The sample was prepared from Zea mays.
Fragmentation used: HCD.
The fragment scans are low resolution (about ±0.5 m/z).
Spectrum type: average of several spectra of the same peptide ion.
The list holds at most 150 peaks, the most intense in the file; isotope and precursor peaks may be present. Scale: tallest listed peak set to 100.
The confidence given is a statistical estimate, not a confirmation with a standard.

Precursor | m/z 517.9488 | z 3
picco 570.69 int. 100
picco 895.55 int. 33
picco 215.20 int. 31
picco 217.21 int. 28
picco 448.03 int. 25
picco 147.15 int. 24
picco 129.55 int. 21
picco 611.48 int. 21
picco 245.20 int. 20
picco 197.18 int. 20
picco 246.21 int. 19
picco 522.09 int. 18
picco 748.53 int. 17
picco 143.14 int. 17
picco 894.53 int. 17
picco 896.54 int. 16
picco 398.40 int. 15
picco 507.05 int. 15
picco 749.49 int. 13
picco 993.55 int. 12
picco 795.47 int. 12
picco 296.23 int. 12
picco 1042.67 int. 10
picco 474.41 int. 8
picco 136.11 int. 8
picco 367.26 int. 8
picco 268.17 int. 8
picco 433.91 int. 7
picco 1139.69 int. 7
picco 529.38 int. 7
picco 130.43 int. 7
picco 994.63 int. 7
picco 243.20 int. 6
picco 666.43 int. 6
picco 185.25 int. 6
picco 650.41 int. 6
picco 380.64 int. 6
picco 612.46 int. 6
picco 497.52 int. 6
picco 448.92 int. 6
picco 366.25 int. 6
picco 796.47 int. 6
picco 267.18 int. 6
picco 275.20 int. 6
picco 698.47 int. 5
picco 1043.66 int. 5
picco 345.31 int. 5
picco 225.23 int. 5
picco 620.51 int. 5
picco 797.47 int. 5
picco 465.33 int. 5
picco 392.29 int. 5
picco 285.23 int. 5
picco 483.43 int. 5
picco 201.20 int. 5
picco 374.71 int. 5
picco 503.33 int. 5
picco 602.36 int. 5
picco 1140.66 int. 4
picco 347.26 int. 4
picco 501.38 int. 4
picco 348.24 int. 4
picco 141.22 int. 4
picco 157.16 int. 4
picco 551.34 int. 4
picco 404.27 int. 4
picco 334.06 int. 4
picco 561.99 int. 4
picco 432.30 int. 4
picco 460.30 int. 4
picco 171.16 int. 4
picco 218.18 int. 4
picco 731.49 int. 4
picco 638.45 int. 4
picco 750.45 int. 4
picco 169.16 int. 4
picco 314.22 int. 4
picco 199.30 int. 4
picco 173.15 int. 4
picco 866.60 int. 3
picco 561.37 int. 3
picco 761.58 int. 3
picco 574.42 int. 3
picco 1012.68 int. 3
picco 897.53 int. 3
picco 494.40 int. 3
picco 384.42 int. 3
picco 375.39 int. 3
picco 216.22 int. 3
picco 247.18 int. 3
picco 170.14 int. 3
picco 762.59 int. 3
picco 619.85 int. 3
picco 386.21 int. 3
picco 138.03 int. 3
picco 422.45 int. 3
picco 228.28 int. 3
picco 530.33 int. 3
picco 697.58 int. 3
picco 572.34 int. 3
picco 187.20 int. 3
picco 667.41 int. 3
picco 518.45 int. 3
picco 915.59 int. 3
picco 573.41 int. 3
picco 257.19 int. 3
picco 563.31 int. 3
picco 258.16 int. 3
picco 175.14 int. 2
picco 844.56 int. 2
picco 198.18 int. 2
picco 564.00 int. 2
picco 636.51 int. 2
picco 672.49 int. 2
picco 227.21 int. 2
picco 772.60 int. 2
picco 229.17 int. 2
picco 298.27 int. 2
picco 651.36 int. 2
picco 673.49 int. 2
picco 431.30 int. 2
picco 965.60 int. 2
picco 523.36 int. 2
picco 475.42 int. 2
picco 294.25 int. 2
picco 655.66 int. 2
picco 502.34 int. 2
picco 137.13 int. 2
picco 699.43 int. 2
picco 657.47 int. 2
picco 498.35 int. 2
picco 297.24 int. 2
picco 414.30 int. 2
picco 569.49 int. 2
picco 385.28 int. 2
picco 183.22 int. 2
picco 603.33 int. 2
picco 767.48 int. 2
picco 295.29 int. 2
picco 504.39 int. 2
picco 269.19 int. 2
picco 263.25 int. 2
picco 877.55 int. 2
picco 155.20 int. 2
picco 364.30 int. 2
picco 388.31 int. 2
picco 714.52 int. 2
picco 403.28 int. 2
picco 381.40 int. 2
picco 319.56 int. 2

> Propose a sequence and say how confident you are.
#1 ELAVPFFHHEVVK (near certain)

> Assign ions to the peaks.
mz,ion
147.15,y1
215.20,a2
225.23,b2-H2O
243.20,b2
296.23,b3-H2O
314.22,b3
345.31,y3
474.41,y4
475.42,y4 isotope
522.09,y8++
570.69,y9++
611.48,y5
612.46,y5 isotope
657.47,b6
748.53,y6
895.55,y7
896.54,y7 isotope
1042.67,y8
1043.66,y8 isotope
1139.69,y9
1140.66,y9 isotope

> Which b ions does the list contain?
b2, b3 and b6.